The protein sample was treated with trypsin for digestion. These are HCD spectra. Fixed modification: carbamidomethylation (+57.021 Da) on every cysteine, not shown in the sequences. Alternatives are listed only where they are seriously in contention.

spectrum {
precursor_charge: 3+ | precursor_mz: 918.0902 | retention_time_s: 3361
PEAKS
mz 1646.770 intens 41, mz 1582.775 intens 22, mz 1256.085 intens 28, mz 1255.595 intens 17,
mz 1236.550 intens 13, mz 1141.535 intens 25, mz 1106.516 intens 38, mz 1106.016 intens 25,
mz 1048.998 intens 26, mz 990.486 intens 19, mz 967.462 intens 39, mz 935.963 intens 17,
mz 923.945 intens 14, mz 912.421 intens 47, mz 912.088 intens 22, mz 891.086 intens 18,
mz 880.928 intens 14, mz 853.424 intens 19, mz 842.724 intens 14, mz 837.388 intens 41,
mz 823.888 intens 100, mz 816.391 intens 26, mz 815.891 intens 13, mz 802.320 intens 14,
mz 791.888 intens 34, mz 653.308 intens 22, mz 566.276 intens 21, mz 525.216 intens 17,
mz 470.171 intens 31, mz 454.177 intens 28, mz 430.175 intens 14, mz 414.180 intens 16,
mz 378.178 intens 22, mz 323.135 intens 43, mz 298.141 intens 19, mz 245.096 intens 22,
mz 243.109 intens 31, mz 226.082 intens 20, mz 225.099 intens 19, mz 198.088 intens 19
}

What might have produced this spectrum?
- QNPMANYSSIPAEIMDHSISPFM(+15.99)R: 99%

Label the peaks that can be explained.
225.099 b2-H2O, 226.082 b2-NH3, 243.109 b2, 298.141 internal-PAE, 323.135 b3-NH3, 414.180 internal-NPMA, 454.177 b4-NH3, 525.216 b5-NH3, 566.276 y4, 653.308 y5, 791.888 y14-CH4SO++, 802.320 b7-NH3, 823.888 y14++, 837.388 y22+++, 853.424 y7, 912.088 precursor-H2O+++, 912.421 precursor-NH3+++, 923.945 y16++, 967.462 y17++, 990.486 y8, 1048.998 y18++, 1106.016 y19++, 1106.516 y19++ iso1, 1141.535 y20++, 1236.550 y10, 1582.775 y14-CH4SO, 1646.770 y14